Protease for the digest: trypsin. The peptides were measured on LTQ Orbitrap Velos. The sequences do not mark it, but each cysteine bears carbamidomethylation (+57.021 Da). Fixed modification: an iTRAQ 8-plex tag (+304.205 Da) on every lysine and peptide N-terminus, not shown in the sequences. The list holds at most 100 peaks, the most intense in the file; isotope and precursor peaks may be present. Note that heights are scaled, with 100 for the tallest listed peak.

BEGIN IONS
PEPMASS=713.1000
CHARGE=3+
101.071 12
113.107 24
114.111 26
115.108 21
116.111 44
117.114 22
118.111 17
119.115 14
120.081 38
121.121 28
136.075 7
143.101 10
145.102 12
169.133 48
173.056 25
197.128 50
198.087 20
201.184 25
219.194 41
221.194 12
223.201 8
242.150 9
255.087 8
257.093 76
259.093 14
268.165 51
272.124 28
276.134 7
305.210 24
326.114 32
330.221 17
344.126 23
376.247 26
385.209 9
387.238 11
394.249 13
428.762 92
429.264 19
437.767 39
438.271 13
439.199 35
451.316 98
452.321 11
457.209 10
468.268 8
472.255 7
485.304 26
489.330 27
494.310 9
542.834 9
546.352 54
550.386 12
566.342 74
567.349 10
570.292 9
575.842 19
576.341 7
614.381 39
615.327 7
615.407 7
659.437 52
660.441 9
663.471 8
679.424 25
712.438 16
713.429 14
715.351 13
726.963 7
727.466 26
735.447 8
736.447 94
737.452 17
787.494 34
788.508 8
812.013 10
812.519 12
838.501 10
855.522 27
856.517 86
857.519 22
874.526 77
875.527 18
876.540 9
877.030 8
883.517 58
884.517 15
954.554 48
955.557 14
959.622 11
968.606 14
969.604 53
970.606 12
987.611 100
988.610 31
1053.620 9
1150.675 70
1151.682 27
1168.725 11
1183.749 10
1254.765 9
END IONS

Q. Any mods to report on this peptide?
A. No modifications to list.

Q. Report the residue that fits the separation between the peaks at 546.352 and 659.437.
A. The two peaks differ by 113.085; this matches leucine or isoleucine (L/I), residue mass 113.084.

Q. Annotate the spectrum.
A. imm. Q = 101.071, reporter = 113.107, reporter = 114.111, reporter = 115.108, reporter = 116.111, reporter = 117.114, reporter = 118.111, reporter = 119.115, reporter = 121.121, int PV-CO = 169.133, int PV = 197.128, int LQ = 242.150, int PVA = 268.165, int AFG = 276.134, cleaved tag = 305.210, b1 = 376.247, y1 = 451.316, y1 iso1 = 452.321, int PVAFG = 472.255, b2 = 489.330, b3 = 546.352, y2 = 566.342, y2 iso1 = 567.349, y8++ = 575.842, y8++ iso1 = 576.341, b4 = 659.437, b4 iso1 = 660.441, y3 = 679.424, y4 = 736.447, y4 iso1 = 737.452, b5 = 787.494, b6-H2O = 856.517, b6-H2O iso1 = 857.519, b6 = 874.526, b6 iso1 = 875.527, y5 = 883.517, y5 iso1 = 884.517, y6 = 954.554, y6 iso1 = 955.557, b7-H2O = 969.604, b7-H2O iso1 = 970.606, b7 = 987.611, b7 iso1 = 988.610, y7 = 1053.620, y8 = 1150.675, y8 iso1 = 1151.682, b10 = 1254.765

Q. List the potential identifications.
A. ALGLQSLPVAFGIDK
Chance of being right: 0.99
Alternative assignments: none

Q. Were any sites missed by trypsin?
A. None present.

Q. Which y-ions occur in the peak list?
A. y1, y2, y3, y4, y5, y6, y7 and y8.